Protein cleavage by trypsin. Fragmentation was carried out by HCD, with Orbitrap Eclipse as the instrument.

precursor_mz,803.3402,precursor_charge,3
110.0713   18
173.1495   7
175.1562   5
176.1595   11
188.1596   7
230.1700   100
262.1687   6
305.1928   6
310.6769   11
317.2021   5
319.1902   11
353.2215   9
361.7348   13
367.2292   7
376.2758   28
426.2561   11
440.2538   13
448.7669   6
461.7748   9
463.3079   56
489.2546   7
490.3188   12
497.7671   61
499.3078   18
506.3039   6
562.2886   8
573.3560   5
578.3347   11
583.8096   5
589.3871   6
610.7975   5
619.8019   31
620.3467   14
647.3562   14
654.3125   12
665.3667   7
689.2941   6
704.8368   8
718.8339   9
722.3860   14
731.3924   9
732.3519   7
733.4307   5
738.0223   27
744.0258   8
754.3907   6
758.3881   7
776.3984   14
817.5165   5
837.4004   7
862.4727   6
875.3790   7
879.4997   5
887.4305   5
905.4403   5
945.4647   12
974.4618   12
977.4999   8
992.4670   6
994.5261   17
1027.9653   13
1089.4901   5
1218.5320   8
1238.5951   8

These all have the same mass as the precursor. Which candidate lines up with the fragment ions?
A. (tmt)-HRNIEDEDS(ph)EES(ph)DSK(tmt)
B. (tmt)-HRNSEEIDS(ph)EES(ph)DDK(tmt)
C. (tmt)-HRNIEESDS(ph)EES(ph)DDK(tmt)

Chosen: A ((tmt)-HRNIEDEDS(ph)EES(ph)DSK(tmt)).

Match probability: 0.99
Fragment assignments: 230.17 = intact tag; 497.77 = b6++; 463.31 = y2; 619.80 = b8++; 376.28 = y1; 110.07 = imm. H; 994.53 = b6; 647.36 = y4-H3PO4; 776.40 = y5-H3PO4; 620.35 = b3-NH3; 440.25 = b5++; 654.31 = b9-H3PO4++; 319.19 = b3++; 578.33 = y3; 310.68 = b3-NH3++; 718.83 = b10-H3PO4++; 562.29 = b7++; 977.50 = b6-NH3; 1238.60 = b8; 489.25 = b6-NH3++; 367.23 = b1; 506.30 = b2-NH3; 262.17 = b2++; 862.47 = b5-NH3; 905.44 = y6-H3PO4; 733.43 = b4-NH3; 610.80 = b8-H2O++; 879.50 = b5